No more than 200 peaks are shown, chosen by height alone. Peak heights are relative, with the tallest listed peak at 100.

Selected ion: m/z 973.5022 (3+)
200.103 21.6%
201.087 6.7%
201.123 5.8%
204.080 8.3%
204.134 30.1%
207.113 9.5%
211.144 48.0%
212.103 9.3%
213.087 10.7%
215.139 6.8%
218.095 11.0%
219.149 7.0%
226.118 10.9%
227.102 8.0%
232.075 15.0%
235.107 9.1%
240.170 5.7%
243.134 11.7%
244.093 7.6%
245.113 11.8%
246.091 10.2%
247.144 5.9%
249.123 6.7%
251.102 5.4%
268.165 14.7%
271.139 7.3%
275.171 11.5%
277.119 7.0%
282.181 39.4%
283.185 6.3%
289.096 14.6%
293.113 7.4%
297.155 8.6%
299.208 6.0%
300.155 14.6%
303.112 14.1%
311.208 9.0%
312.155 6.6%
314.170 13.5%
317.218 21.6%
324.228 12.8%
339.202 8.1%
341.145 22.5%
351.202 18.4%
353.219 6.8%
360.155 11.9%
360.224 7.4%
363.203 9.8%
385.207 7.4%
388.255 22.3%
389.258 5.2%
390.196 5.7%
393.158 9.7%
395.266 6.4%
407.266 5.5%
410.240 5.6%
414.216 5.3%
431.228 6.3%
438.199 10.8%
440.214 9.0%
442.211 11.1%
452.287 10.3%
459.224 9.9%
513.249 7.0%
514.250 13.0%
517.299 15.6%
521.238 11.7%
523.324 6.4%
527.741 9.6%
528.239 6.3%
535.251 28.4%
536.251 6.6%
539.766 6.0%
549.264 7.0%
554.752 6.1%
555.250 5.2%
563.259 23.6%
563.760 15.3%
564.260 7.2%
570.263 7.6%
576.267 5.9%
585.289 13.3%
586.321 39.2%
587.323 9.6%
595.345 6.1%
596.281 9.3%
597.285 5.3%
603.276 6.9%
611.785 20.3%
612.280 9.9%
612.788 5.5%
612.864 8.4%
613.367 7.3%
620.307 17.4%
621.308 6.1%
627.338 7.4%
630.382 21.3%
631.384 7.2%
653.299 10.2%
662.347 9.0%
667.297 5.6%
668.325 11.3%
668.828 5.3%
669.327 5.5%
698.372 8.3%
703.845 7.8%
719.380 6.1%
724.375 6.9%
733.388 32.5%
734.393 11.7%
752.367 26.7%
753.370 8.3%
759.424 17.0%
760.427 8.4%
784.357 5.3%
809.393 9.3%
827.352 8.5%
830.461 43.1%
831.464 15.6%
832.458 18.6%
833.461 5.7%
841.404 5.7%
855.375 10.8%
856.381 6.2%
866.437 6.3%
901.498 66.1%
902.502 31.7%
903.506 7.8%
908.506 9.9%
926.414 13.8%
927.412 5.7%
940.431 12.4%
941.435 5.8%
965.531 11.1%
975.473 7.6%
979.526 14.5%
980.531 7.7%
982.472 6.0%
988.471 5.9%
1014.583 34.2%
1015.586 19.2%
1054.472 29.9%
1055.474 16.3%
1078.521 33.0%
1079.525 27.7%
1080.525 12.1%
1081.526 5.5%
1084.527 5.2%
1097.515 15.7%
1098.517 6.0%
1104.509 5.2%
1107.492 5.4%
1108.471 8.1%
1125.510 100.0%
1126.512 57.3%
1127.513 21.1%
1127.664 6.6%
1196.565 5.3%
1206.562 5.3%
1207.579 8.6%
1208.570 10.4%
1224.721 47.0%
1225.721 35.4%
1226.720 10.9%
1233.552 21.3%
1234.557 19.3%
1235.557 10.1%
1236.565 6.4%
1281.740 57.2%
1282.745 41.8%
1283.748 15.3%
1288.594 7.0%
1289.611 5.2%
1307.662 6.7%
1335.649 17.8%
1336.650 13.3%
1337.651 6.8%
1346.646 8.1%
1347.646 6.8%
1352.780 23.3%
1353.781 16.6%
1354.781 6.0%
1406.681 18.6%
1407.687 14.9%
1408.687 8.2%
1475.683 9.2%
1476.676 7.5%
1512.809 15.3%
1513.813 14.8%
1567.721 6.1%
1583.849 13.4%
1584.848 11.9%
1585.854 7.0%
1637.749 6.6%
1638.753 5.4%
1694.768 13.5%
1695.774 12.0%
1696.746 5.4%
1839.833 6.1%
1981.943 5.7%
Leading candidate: AQASTHGVGMNAPIAC(+57.02)AGPLLAAELEALGK - 99%
PTMs: carbamidomethylation on C16 | Molecular formula: C125H208N36O40S2 | Monoisotopic mass: 2917.4790 Da | Cleavages seen: 26 of 29 | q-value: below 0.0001 | From protein: Phosphoglycerate kinase (pgk, B6EMW2) | Species: Aliivibrio salmonicida | Precursor neutral mass: 2917.485 Da
Annotated peaks: 1125.510 b12 | 901.498 y9 | 1126.512 b12 iso1 | 1281.740 y13 | 211.144 int. PI | 1224.721 y12 | 830.461 y8 | 1282.745 y13 iso1 | 282.181 int. API | 1225.721 y12 iso1 | 1014.583 y10 | 902.502 y9 iso1 | 204.134 y2 | 1054.472 b11 | 752.367 b8 | 563.259 b12++ | 1352.780 y14 | 341.145 b4-NH3 | 388.255 y4 | 200.103 b2 | 317.218 y3 | 630.382 y6 | 1127.513 b12 iso2 | 611.785 b13++ | 1015.586 y10 iso1 | 1406.681 b15 | 1335.649 b14 | 759.424 y7 | 1353.781 y14 iso1 | 1055.474 b11 iso1 | 1097.515 a12 | 831.464 y8 iso1 | 517.299 y5 | 1283.748 y13 iso2 | 1512.809 y15 | 563.760 b12++ iso1 | 232.075 int. AC(+57.02) | 1407.687 b15 iso1 | 1513.813 y15 iso1 | 268.165 int. GPL | 289.096 int. C(+57.02)AG | 303.112 int. GMN | 314.170 int. AEL | 1694.768 b18 | 1583.849 y16 | 1336.650 b14 iso1 | 324.228 int. PLL | 940.431 b10 | 1695.774 b18 iso1 | 1584.848 y16 iso1 | 243.134 int. EL | 668.325 b14++ | 442.211 int. PIAC(+57.02) | 218.095 int. MN-CO | 226.118 int. AGP | 1226.720 y12 iso2 | 246.091 int. MN | 653.299 b7 | 459.224 b5 | 527.741 b11++ | 809.393 b9 | 596.281 b6 | 612.864 y12++ | 760.427 y7 iso1 | 753.370 b8 iso1 | 204.080 int. AC(+57.02)-CO | 1408.687 b15 iso2 | 339.202 int. AGPL | 903.506 y9 iso2 | 703.845 b15++ | 385.207 int. LAAE | 271.139 b3 | 613.367 y12++ iso1 | 631.384 y6 iso1 | 564.260 b12++ iso2 | 1585.854 y16 iso2 | 513.249 int. PIAC(+57.02)A | 724.375 a8 | 603.276 b13-NH3++ | 215.139 int. EL-CO | 353.219 int. APIA | 1337.651 b14 iso2 | 201.087 int. AE | 1637.749 b17 | 1127.664 y11 | 395.266 int. PLLA | 528.239 b11++ iso1 | 283.185 int. API iso1 | 595.345 int. PLLAAE | 1098.517 a12 iso1 | 299.208 y3-H2O | 1354.781 y14 iso2 | 941.435 b10 iso1 | 669.327 b14++ iso2 | 1107.492 b12-H2O | 1638.753 b17 iso1 | 597.285 b6 iso1 | 668.828 b14++ iso1 | 389.258 y4 iso1

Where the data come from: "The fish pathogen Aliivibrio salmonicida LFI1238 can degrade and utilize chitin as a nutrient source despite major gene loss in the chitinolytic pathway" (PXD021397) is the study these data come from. Origin (species): Aliivibrio salmonicida LFI1238. Experimental condition: strain: LFI1238; medium: minimal medium with 1% beta-chitin as sole carbon source; time: mid-exponential phase. Proteins were subjected to digestion with trypsin. MS instrument: Q Exactive | fragmentation: HCD.